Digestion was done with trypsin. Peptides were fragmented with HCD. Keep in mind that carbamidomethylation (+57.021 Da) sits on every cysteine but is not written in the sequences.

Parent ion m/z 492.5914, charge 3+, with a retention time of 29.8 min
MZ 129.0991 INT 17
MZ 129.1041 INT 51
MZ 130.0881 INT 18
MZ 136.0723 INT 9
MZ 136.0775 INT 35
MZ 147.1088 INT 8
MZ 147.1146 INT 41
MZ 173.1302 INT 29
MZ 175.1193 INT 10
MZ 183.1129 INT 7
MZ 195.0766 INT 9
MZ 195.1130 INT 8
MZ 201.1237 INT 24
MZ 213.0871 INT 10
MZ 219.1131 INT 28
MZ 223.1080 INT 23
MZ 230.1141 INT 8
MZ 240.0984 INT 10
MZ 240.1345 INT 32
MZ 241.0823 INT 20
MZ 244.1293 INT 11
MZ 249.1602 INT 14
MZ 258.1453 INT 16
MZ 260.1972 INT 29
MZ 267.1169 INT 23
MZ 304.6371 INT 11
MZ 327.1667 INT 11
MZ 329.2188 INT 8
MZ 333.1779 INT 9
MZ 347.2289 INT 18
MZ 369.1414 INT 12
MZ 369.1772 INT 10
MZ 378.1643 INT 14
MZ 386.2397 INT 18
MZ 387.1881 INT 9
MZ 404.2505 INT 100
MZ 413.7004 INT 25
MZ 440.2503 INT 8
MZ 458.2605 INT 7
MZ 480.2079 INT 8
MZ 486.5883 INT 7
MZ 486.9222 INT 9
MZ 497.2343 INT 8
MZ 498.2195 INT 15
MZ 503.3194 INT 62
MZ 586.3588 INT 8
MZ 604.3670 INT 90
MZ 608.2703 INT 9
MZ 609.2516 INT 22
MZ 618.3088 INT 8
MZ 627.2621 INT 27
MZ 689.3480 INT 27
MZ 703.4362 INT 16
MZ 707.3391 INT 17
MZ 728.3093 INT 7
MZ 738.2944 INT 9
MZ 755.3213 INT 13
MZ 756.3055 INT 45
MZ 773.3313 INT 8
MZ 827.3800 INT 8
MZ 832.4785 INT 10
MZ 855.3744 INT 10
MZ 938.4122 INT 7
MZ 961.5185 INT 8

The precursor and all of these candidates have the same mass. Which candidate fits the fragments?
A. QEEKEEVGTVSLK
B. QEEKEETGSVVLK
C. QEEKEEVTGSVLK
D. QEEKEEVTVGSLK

Candidate D. Looking at matched b and y ions, we get 8 for A, 6 for B, 8 for C and 10 for D.

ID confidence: 99%
Annotated peaks: 129.1041 y1-H2O; 130.0881 y1-NH3; 147.1146 y1; 173.1302 internal-VT-CO; 183.1129 internal-VT-H2O; 201.1237 internal-VT; 230.1141 a2; 240.0984 b2-H2O; 240.1345 internal-EK-H2O; 241.0823 b2-NH3; 244.1293 internal-VGS; 258.1453 internal-EK; 260.1972 y2; 329.2188 y3-H2O; 347.2289 y3; 369.1414 b3-H2O; 369.1772 internal-EEK-H2O; 378.1643 b6-H2O^2+; 386.2397 y4-H2O; 387.1881 internal-EEK; 404.2505 y4; 486.5883 precursor-H2O^3+; 486.9222 precursor-H2O^3+ 13C; 497.2343 b4-H2O; 498.2195 b4-NH3; 503.3194 y5; 586.3588 y6-H2O; 604.3670 y6; 627.2621 b5-NH3; 703.4362 y7; 755.3213 b6-H2O; 756.3055 b6-NH3; 773.3313 b6; 832.4785 y8; 855.3744 b7-NH3; 961.5185 y9